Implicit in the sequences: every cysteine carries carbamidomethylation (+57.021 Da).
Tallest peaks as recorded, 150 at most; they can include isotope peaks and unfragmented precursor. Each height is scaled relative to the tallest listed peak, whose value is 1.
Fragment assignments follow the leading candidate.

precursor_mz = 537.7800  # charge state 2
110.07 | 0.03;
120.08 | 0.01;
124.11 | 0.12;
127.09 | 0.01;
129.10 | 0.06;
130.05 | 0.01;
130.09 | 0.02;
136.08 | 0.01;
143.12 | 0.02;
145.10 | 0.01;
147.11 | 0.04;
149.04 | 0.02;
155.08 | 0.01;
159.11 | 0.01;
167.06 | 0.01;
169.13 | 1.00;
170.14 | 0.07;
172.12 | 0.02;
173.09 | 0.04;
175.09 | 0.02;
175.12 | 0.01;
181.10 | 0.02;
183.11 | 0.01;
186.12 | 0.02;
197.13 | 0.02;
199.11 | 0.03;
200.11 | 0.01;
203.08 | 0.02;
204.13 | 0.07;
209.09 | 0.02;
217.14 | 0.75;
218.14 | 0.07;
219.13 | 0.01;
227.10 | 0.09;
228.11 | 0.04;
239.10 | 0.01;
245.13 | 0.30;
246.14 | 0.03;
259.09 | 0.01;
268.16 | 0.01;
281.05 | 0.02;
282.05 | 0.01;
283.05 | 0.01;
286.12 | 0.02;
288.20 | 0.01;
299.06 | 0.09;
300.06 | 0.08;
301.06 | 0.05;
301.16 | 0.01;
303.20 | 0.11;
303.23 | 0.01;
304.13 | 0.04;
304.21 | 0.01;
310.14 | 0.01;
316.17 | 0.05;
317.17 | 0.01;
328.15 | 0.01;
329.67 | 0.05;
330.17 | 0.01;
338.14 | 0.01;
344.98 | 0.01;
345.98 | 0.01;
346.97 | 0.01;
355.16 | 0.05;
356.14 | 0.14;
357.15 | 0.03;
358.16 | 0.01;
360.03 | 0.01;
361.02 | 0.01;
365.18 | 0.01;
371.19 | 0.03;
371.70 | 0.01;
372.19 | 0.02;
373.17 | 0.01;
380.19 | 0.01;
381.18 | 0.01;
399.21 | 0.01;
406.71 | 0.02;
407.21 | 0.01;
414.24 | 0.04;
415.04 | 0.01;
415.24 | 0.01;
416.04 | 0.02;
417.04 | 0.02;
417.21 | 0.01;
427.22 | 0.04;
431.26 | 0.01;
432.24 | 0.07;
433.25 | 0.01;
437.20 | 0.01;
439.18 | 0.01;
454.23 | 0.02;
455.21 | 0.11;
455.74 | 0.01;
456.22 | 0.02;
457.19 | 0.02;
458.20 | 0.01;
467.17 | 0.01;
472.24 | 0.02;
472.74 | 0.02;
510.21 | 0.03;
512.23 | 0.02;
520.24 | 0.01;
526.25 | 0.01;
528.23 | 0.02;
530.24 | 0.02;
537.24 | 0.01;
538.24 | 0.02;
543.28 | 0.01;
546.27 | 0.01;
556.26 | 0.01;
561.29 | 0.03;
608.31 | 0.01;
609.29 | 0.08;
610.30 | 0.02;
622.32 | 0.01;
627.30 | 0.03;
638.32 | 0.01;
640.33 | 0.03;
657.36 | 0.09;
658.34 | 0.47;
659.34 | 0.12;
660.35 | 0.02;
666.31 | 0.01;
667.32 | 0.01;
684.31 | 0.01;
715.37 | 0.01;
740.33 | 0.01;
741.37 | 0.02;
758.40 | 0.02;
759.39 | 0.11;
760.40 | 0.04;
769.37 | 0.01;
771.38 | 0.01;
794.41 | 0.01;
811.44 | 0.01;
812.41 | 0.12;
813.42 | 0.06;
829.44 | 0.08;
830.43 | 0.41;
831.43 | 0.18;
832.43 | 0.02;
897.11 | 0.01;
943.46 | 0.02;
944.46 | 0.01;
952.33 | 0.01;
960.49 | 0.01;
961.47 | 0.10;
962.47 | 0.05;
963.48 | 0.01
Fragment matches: {"147.11": "y1", "204.13": "y2", "303.20": "y3", "432.24": "y4", "561.29": "y5", "658.34": "y6", "329.67": "y6^2", "759.39": "y7", "830.43": "y8", "961.47": "y9", "245.13": "b2", "316.17": "b3", "417.21": "b4", "129.10": "y1-H2O", "130.09": "y1-NH3", "186.12": "y2-H2O", "414.24": "y4-H2O", "543.28": "y5-H2O", "640.33": "y6-H2O", "741.37": "y7-H2O", "371.19": "y7-H2O^2", "812.41": "y8-H2O", "406.71": "y8-H2O^2", "943.46": "y9-H2O", "472.24": "y9-H2O^2", "399.21": "b4-H2O", "217.14": "a2", "145.10": "AT-CO internal", "155.08": "AT-H2O internal", "173.09": "AT internal", "175.09": "MA-CO internal", "181.10": "TP-H2O internal", "199.11": "TP internal", "203.08": "MA internal", "209.09": "PE-H2O internal", "227.10": "PE internal", "259.09": "EQ(deam) internal", "286.12": "MAT-H2O internal", "304.13": "MAT internal", "310.14": "TPE-H2O internal", "328.15": "TPE internal", "338.14": "PEQ(deam)-H2O internal", "356.14": "PEQ(deam) internal", "358.16": "EQ(deam)V internal", "455.21": "PEQ(deam)V internal", "457.19": "TPEQ(deam) internal", "512.23": "PEQ(deam)VG internal", "200.11": "TP internal+i", "218.14": "a2+i", "228.11": "PE internal+i", "246.14": "b2+i", "304.21": "y3+i", "317.17": "b3+i", "330.17": "y6^2+i", "357.15": "PEQ(deam) internal+i", "371.70": "y7-H2O^2+i", "407.21": "y8-H2O^2+i", "415.24": "y4-H2O+i", "433.25": "y4+i", "456.22": "PEQ(deam)V internal+i", "458.20": "TPEQ(deam) internal+i", "472.74": "y9-H2O^2+i", "659.34": "y6+i", "660.35": "y6+2i", "760.40": "y7+i", "813.42": "y8-H2O+i", "831.43": "y8+i", "832.43": "y8+2i", "944.46": "y9-H2O+i", "962.47": "y9+i", "963.48": "y9+2i"}
Proposed sequence: IMATPEQ(deam)VGK, probability 99%
Modifications: deamidation on Q7; Monoisotopic mass: 1073.5427 Da; Precursor mass error: +2.6 ppm; Share of listed intensity explained: 64%; Bond coverage: 9 of 9; Protein match: X-ray repair cross-complementing protein 6 (XRCC6, P12956); Location: 452-461; Protein's organism: Homo sapiens

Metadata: Biological source: Homo sapiens. The enzyme used for digestion was trypsin. Fragmentation | HCD.